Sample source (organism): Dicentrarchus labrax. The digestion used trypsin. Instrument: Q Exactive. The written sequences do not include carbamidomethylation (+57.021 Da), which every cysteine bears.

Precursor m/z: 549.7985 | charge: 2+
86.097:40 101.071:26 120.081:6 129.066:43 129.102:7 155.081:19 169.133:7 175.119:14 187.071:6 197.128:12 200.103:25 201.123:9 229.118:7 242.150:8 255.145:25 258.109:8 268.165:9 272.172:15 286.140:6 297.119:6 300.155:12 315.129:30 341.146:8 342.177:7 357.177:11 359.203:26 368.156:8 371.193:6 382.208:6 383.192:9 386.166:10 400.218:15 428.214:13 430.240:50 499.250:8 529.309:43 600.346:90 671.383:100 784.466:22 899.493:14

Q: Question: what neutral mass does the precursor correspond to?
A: The expression (m/z − 1.00728) × 2 evaluates to 1097.582 Da.

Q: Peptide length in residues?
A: The peptide is 12 residues long.

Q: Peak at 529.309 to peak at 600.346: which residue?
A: They sit 71.037 apart, and that matches alanine (A) (residue mass 71.037).

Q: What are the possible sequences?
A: GAADLAAVASPR - firm, 99%

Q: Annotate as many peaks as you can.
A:
  86.097 immonium L/I
  101.071 a2
  129.066 b2
  175.119 y1
  187.071 AD internal
  200.103 b3
  201.123 DL-CO internal
  229.118 DL internal
  242.150 AAV internal
  255.145 y2-NH3
  258.109 AAD internal
  272.172 y2
  297.119 b4-H2O
  300.155 ADL internal
  315.129 b4
  342.177 y3-NH3
  359.203 y3
  371.193 AADL internal
  400.218 a5
  428.214 b5
  430.240 y4
  499.250 b6
  529.309 y5
  600.346 y6
  671.383 y7
  784.466 y8
  899.493 y9

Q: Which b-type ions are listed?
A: b2, b3, b4, b5 and b6.

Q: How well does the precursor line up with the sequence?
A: That is an error of -0.4 ppm, since the calculated m/z is 549.7987.

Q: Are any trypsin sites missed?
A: The peptide contains none.

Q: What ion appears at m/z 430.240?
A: The peak at m/z 430.240 belongs to y4, i.e. the last 4 residues (ASPR), charge 1+.